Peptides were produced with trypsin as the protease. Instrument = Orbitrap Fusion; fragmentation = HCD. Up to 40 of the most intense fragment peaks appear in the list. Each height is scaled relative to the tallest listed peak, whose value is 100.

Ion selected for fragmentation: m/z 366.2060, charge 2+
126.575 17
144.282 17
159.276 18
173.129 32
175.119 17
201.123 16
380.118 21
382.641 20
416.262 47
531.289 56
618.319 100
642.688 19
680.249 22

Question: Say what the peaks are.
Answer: 175.12 y1 +R, 416.26 y4 +GAL, 531.29 y5 +D, 618.32 y6 +S, 201.12 b2 +LS, 173.13 a2

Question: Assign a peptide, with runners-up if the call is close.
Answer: LSDGALR, 95%